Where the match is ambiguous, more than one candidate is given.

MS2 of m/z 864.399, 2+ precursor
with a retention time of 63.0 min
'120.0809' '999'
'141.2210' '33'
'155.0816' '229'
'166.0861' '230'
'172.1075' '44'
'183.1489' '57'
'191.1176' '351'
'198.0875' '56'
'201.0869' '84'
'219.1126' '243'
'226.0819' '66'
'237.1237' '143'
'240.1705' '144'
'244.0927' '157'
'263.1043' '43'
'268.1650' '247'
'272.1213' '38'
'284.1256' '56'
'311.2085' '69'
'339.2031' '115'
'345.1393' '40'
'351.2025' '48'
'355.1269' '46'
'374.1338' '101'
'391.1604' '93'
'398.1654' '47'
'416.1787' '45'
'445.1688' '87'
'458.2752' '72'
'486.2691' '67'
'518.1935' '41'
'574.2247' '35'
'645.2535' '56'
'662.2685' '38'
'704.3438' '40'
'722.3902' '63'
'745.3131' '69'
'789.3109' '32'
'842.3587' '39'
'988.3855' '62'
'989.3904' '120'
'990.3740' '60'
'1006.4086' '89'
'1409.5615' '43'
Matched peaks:
- y1, 166.0861
- y2, 237.1237
- y7, 722.3902
- b2, 244.0927
- b3, 391.1604
- b9, 1006.4086
- y2-H2O, 219.1126
- b2-H2O, 226.0819
- b3-NH3, 374.1338
- b4-NH3, 445.1688
- b6-NH3, 645.2535
- b7-H2O, 745.3131
- b9-NH3, 989.3904
- int(PG), 155.0816
- int(AE), 201.0869
- int(DF), 263.1043
- int(PGL), 268.1650
- int(AEA), 272.1213
- int(EPG), 284.1256
- int(PGLA), 339.2031
- int(TNE), 345.1393
- int(NEPG), 398.1654
- int(EATN), 416.1787
- int(PGLAF), 486.2691
- imm. F, 120.0809
Proposed peptide: QDFAEATNEPGLAFAF (0.90)
Bonds covered: 5 of 15
Order not fixed by the main ion series: Q1-D2, A4-E9, P10-F14

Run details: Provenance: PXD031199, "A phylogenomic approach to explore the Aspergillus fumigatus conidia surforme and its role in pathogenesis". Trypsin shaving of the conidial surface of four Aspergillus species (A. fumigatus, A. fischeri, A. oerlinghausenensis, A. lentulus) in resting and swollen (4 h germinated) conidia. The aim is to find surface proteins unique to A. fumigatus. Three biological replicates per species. Sample conditions: material: conidial surface peptides (trypsin shaving); medium: potato dextrose agar. Digestion of the proteins employed trypsin. Spectrometer: Q Exactive HF.